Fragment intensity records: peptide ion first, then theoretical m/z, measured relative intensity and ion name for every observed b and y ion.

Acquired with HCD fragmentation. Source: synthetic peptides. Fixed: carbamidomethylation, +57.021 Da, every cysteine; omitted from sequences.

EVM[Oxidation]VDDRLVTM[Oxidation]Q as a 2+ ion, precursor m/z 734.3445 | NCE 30
- MZ:147.076 | i:100 | id:y1
- MZ:229.118 | i:19 | id:b2
- MZ:294.112 | i:66 | id:y2
- MZ:376.154 | i:30 | id:b3
- MZ:395.159 | i:88 | id:y3
- MZ:494.228 | i:5 | id:y4
- MZ:620.289 | i:7 | id:y10++
- MZ:763.413 | i:9 | id:y6
- MZ:878.440 | i:23 | id:y7
- MZ:974.461 | i:10 | id:b8
- MZ:993.467 | i:55 | id:y8
- MZ:1073.530 | i:49 | id:b9
- MZ:1092.535 | i:54 | id:y9
- MZ:1174.577 | i:16 | id:b10
- MZ:1239.571 | i:19 | id:y10

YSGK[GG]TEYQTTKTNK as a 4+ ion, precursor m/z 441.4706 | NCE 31
- MZ:147.113 | i:16 | id:y1
- MZ:245.653 | i:4 | id:y4++
- MZ:251.103 | i:31 | id:b2
- MZ:261.156 | i:11 | id:y2
- MZ:275.635 | i:7 | id:b4++
- MZ:296.177 | i:4 | id:y5++
- MZ:346.701 | i:10 | id:y6++
- MZ:362.203 | i:19 | id:y3
- MZ:405.207 | i:4 | id:y10+++
- MZ:410.730 | i:15 | id:y7++
- MZ:485.919 | i:26 | id:y11+++
- MZ:492.261 | i:62 | id:y8++
- MZ:504.927 | i:12 | id:y12+++
- MZ:533.937 | i:25 | id:y13+++
- MZ:550.262 | i:17 | id:b4
- MZ:556.783 | i:26 | id:y9++
- MZ:591.346 | i:31 | id:y5
- MZ:607.307 | i:100 | id:y10++
- MZ:692.394 | i:75 | id:y6
- MZ:728.376 | i:13 | id:y11++
- MZ:820.452 | i:16 | id:y7
- MZ:983.516 | i:18 | id:y8

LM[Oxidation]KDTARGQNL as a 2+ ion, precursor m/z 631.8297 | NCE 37
- MZ:261.127 | i:17 | id:b2
- MZ:501.770 | i:17 | id:y9++
- MZ:575.288 | i:15 | id:y10++
- MZ:587.326 | i:7 | id:y5
- MZ:658.363 | i:13 | id:y6
- MZ:759.411 | i:62 | id:y7
- MZ:874.438 | i:94 | id:y8
- MZ:889.456 | i:16 | id:b8
- MZ:1002.533 | i:100 | id:y9

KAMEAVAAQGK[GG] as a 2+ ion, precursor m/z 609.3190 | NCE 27
- MZ:200.139 | i:8 | id:b2
- MZ:261.156 | i:50 | id:y1
- MZ:318.177 | i:100 | id:y2
- MZ:331.180 | i:9 | id:b3
- MZ:446.236 | i:21 | id:y3
- MZ:460.222 | i:9 | id:b4
- MZ:517.273 | i:35 | id:y4
- MZ:531.260 | i:20 | id:b5
- MZ:588.310 | i:60 | id:y5
- MZ:630.328 | i:50 | id:b6
- MZ:687.378 | i:16 | id:y6
- MZ:701.365 | i:34 | id:b7
- MZ:758.416 | i:20 | id:y7
- MZ:772.402 | i:41 | id:b8
- MZ:887.458 | i:10 | id:y8
- MZ:900.461 | i:57 | id:b9
- MZ:957.482 | i:23 | id:b10
- MZ:1018.499 | i:11 | id:y9
- MZ:1089.536 | i:10 | id:y10

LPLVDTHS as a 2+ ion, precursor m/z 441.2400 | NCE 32
- MZ:106.050 | i:8 | id:y1
- MZ:211.144 | i:55 | id:b2
- MZ:243.109 | i:38 | id:y2
- MZ:324.228 | i:4 | id:b3
- MZ:344.156 | i:39 | id:y3
- MZ:384.698 | i:100 | id:y7++
- MZ:459.183 | i:34 | id:y4
- MZ:558.252 | i:84 | id:y5
- MZ:671.336 | i:72 | id:y6
- MZ:768.389 | i:26 | id:y7

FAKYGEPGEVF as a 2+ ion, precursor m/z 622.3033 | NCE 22
- MZ:166.086 | i:51 | id:y1
- MZ:219.113 | i:17 | id:b2
- MZ:265.155 | i:66 | id:y2
- MZ:347.208 | i:9 | id:b3
- MZ:394.197 | i:2 | id:y3
- MZ:425.708 | i:2 | id:b8++
- MZ:451.219 | i:1 | id:y4
- MZ:490.230 | i:79 | id:b9++
- MZ:510.271 | i:7 | id:b4
- MZ:539.764 | i:100 | id:b10++
- MZ:548.271 | i:80 | id:y5
- MZ:567.293 | i:6 | id:b5
- MZ:677.314 | i:4 | id:y6
- MZ:696.335 | i:75 | id:b6
- MZ:734.336 | i:3 | id:y7
- MZ:793.388 | i:2 | id:b7
- MZ:850.409 | i:5 | id:b8
- MZ:897.399 | i:9 | id:y8
- MZ:979.452 | i:93 | id:b9
- MZ:1025.494 | i:17 | id:y9
- MZ:1078.520 | i:34 | id:b10
- MZ:1096.531 | i:3 | id:y10

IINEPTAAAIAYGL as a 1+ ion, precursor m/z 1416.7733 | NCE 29
- MZ:227.175 | i:5 | id:b2
- MZ:341.218 | i:8 | id:b3
- MZ:352.187 | i:5 | id:y3
- MZ:423.224 | i:3 | id:y4
- MZ:470.261 | i:23 | id:b4
- MZ:536.308 | i:2 | id:y5
- MZ:607.345 | i:3 | id:y6
- MZ:668.361 | i:8 | id:b6
- MZ:678.382 | i:2 | id:y7
- MZ:739.398 | i:29 | id:b7
- MZ:749.419 | i:4 | id:y8
- MZ:810.436 | i:50 | id:b8
- MZ:881.473 | i:100 | id:b9
- MZ:947.520 | i:18 | id:y10
- MZ:994.557 | i:37 | id:b10
- MZ:1065.594 | i:27 | id:b11
- MZ:1228.657 | i:12 | id:b12
- MZ:1285.679 | i:4 | id:b13

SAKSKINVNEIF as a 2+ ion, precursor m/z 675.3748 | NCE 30
- MZ:166.086 | i:15 | id:y1
- MZ:279.170 | i:20 | id:y2
- MZ:374.203 | i:3 | id:b4
- MZ:414.751 | i:3 | id:b8++
- MZ:471.772 | i:5 | id:b9++
- MZ:502.298 | i:6 | id:b5
- MZ:536.293 | i:100 | id:b10++
- MZ:592.835 | i:52 | id:b11++
- MZ:615.382 | i:12 | id:b6
- MZ:729.425 | i:9 | id:b7
- MZ:735.367 | i:3 | id:y6
- MZ:828.494 | i:19 | id:b8
- MZ:942.537 | i:8 | id:b9
- MZ:976.546 | i:5 | id:y8
- MZ:1071.579 | i:24 | id:b10
- MZ:1184.663 | i:3 | id:b11

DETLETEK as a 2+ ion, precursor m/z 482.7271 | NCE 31
- MZ:147.113 | i:16 | id:y1
- MZ:245.077 | i:51 | id:b2
- MZ:276.155 | i:12 | id:y2
- MZ:310.169 | i:2 | id:y5++
- MZ:346.124 | i:9 | id:b3
- MZ:360.692 | i:1 | id:y6++
- MZ:377.203 | i:36 | id:y3
- MZ:506.246 | i:43 | id:y4
- MZ:619.330 | i:35 | id:y5
- MZ:720.377 | i:100 | id:y6
- MZ:849.420 | i:5 | id:y7

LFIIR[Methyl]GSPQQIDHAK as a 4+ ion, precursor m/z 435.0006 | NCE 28
- MZ:147.113 | i:15 | id:y1
- MZ:218.150 | i:20 | id:y2
- MZ:261.160 | i:84 | id:b2
- MZ:292.164 | i:4 | id:y5++
- MZ:355.209 | i:63 | id:y3
- MZ:468.749 | i:15 | id:y8++
- MZ:470.236 | i:66 | id:y4
- MZ:492.948 | i:22 | id:y13+++
- MZ:541.970 | i:6 | id:y14+++
- MZ:583.320 | i:100 | id:y5
- MZ:682.376 | i:46 | id:y12++
- MZ:711.378 | i:78 | id:y6
- MZ:738.918 | i:20 | id:y13++
- MZ:801.498 | i:23 | id:b7
- MZ:839.437 | i:12 | id:y7

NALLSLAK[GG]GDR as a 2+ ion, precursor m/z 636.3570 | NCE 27
- MZ:175.119 | i:5 | id:y1
- MZ:186.087 | i:24 | id:b2
- MZ:290.146 | i:3 | id:y2
- MZ:299.171 | i:70 | id:b3
- MZ:347.167 | i:18 | id:y3
- MZ:412.255 | i:16 | id:b4
- MZ:430.733 | i:4 | id:y7++
- MZ:487.275 | i:6 | id:y8++
- MZ:499.287 | i:6 | id:b5
- MZ:543.817 | i:16 | id:y9++
- MZ:579.336 | i:9 | id:y10++
- MZ:589.305 | i:17 | id:y4
- MZ:612.372 | i:2 | id:b6
- MZ:660.342 | i:43 | id:y5
- MZ:683.409 | i:2 | id:b7
- MZ:773.426 | i:24 | id:y6
- MZ:860.458 | i:100 | id:y7
- MZ:925.547 | i:4 | id:b8
- MZ:973.543 | i:85 | id:y8
- MZ:1086.627 | i:23 | id:y9
- MZ:1097.595 | i:1 | id:b10

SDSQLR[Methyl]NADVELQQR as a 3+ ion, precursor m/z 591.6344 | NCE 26
- MZ:175.119 | i:6 | id:y1
- MZ:203.066 | i:34 | id:b2
- MZ:216.122 | i:2 | id:y3++
- MZ:272.664 | i:7 | id:y4++
- MZ:290.098 | i:6 | id:b3
- MZ:303.178 | i:14 | id:y2
- MZ:337.185 | i:3 | id:y5++
- MZ:351.182 | i:2 | id:b6++
- MZ:386.719 | i:9 | id:y6++
- MZ:408.204 | i:5 | id:b7++
- MZ:418.157 | i:5 | id:b4
- MZ:431.236 | i:41 | id:y3
- MZ:443.723 | i:12 | id:b8++
- MZ:444.233 | i:5 | id:y7++
- MZ:501.236 | i:41 | id:b9++
- MZ:531.241 | i:5 | id:b5
- MZ:536.773 | i:12 | id:y9++
- MZ:544.320 | i:68 | id:y4
- MZ:550.770 | i:18 | id:b10++
- MZ:615.291 | i:12 | id:b11++
- MZ:621.831 | i:28 | id:y10++
- MZ:671.833 | i:4 | id:b12++
- MZ:673.363 | i:91 | id:y5
- MZ:678.373 | i:39 | id:y11++
- MZ:701.358 | i:6 | id:b6
- MZ:742.402 | i:25 | id:y12++
- MZ:772.431 | i:35 | id:y6
- MZ:785.918 | i:100 | id:y13++
- MZ:815.401 | i:4 | id:b7
- MZ:843.432 | i:11 | id:y14++
- MZ:886.438 | i:6 | id:b8
- MZ:887.458 | i:29 | id:y7
- MZ:958.495 | i:3 | id:y8
- MZ:1001.465 | i:33 | id:b9
- MZ:1072.538 | i:4 | id:y9
- MZ:1100.533 | i:8 | id:b10
- MZ:1229.576 | i:9 | id:b11
- MZ:1342.660 | i:2 | id:b12

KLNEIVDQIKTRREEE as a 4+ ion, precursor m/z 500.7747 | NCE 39
- MZ:148.060 | i:8 | id:y1
- MZ:242.186 | i:8 | id:b2
- MZ:356.229 | i:10 | id:b3
- MZ:468.248 | i:21 | id:y11+++
- MZ:474.249 | i:16 | id:y7++
- MZ:485.272 | i:40 | id:b4
- MZ:530.791 | i:32 | id:y8++
- MZ:594.820 | i:81 | id:y9++
- MZ:598.356 | i:25 | id:b5
- MZ:652.334 | i:100 | id:y10++
- MZ:701.868 | i:69 | id:y11++
- MZ:758.410 | i:19 | id:y12++
- MZ:879.953 | i:6 | id:y14++
- MZ:940.510 | i:5 | id:b8